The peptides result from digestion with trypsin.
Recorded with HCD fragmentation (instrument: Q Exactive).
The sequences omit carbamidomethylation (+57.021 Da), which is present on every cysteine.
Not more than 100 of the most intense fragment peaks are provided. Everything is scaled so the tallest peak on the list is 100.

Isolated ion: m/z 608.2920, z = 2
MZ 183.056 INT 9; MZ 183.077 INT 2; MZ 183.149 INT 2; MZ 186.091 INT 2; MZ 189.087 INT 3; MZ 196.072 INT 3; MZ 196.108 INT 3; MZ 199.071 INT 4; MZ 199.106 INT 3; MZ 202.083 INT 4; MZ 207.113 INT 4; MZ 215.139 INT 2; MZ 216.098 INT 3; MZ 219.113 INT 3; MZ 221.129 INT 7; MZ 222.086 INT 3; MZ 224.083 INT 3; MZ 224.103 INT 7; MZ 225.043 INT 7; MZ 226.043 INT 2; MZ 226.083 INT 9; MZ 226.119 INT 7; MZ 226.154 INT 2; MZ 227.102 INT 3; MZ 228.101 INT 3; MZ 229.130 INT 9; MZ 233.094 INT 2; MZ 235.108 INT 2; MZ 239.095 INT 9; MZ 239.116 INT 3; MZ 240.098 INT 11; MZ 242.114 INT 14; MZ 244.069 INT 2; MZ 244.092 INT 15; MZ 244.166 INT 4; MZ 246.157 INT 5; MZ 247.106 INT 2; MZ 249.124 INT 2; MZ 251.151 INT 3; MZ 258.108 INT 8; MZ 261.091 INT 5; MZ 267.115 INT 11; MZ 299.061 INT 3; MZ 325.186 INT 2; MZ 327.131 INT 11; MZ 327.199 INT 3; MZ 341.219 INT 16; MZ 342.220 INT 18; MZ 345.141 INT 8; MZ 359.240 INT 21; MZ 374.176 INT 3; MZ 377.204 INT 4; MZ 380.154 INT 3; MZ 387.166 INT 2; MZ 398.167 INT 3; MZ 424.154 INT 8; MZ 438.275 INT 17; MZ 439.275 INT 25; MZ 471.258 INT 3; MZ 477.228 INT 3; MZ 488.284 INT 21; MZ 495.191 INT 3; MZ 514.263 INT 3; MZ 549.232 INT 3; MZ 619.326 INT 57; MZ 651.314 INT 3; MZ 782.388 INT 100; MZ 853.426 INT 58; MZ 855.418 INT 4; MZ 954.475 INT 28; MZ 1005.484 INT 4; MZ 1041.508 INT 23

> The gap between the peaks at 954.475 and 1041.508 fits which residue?
The interval measures 87.033 and matches serine (S), residue mass 87.032.

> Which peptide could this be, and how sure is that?
SSSTAYMELAR
Certainty: almost certain

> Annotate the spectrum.
189.09 int ST, 207.11 int AY-CO, 229.13 y2-NH3, 233.09 int ME-CO, 235.11 int AY, 244.09 b3-H2O, 246.16 y2, 261.09 int ME, 345.14 b4-H2O, 359.24 y3, 374.18 int MEL, 424.15 int YME, 471.26 y4-NH3, 488.28 y4, 495.19 int AYME, 619.33 y5, 782.39 y6, 853.43 y7, 954.48 y8, 1041.51 y9